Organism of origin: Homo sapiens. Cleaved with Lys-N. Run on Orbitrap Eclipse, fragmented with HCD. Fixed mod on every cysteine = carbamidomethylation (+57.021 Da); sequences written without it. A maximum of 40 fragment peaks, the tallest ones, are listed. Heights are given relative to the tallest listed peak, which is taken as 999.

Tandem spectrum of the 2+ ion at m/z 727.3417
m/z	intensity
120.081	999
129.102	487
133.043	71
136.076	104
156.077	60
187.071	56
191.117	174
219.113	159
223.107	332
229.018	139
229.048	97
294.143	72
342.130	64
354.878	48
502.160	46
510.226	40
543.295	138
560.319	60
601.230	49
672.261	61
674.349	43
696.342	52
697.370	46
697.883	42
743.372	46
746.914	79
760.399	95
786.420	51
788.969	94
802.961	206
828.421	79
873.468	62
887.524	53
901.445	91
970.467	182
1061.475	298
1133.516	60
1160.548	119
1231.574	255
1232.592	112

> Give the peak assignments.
[(223.107, "y2"), (294.143, "y3"), (560.319, "b5"), (786.420, "b7"), (901.445, "b8"), (1061.475, "b9"), (1160.548, "b10"), (1231.574, "b11"), (543.295, "b5-17"), (191.117, "int. FA-28"), (219.113, "int. FA"), (342.130, "int. PED"), (502.160, "int. PEDC"), (601.230, "int. PEDCV"), (120.081, "imm(F)"), (133.043, "imm(C(cam))")]

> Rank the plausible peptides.
1) KVFANPEDCVAFG (almost certain)

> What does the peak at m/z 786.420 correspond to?
The peak at m/z 786.420 comes from b7, that is, the first 7 residues (KVFANPE), charge 1+.

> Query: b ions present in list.
b5, b7, b8, b9, b10 and b11.

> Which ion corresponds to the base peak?
The identity of the m/z 120.081 peak is imm(F): the immonium ion of phenylalanine.